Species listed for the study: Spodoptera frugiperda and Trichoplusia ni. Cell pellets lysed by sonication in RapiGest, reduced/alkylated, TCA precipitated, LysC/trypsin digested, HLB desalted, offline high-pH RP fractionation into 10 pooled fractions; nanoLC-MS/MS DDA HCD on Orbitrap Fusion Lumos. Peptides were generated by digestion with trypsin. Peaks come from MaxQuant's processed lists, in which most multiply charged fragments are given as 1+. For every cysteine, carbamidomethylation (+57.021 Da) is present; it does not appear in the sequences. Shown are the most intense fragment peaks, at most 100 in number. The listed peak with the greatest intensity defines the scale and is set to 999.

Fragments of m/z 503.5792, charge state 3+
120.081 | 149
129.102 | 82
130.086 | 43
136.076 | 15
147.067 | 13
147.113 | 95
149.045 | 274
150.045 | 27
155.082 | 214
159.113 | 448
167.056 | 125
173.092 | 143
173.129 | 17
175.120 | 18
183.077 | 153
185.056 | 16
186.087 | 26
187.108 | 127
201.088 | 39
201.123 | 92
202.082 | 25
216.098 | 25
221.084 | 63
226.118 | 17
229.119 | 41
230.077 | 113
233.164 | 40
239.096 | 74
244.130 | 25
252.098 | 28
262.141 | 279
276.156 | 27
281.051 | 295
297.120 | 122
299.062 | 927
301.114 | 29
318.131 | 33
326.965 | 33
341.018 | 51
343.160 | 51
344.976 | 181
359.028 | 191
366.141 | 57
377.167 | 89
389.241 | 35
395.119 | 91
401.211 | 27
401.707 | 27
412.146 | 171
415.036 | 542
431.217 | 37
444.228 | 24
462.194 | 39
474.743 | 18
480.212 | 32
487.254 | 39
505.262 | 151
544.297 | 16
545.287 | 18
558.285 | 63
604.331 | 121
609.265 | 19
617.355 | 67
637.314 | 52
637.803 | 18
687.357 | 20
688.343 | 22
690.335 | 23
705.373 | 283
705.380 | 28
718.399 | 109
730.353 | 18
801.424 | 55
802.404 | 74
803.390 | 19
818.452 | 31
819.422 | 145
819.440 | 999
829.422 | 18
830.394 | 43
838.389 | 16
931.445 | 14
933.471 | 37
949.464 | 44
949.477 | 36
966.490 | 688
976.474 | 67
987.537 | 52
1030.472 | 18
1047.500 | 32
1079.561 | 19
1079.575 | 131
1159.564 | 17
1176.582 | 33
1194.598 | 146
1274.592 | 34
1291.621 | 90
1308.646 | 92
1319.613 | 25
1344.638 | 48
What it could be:
* EANDLFNTVKDDK - confident
Monoisotopic mass: 1507.7155 Da | Error: +0.2 ppm | Matched intensity: 32% | Bond coverage: 11 of 12 | From protein: Uncharacterized protein LOC113496684 (LOC113496684, A0A7E5VTX1) | Organism: Trichoplusia ni | Measured neutral mass: 1507.716 Da
Peak identities: 966.490: y8, 262.141: y2, 412.146: b4-H2O, 183.077: b2-H2O, 505.262: y4, 120.081: immonium F, 1194.598: y10, 819.422: y7, 173.092: a2, 1079.575: y9, 297.120: b3-H2O, 604.331: y5, 147.113: y1, 1308.646: y11, 1291.621: y11-NH3, 377.167: y3, 129.102: y1-H2O, 343.160: int. NDL, 949.464: y8-NH3, 130.086: y1-NH3, 487.254: y4-H2O, 201.088: b2, 1176.582: y10-H2O, 301.114: int. AND, 705.380: y6, 401.211: y7-H2O^2, 244.130: y2-H2O, 474.743: y8-H2O^2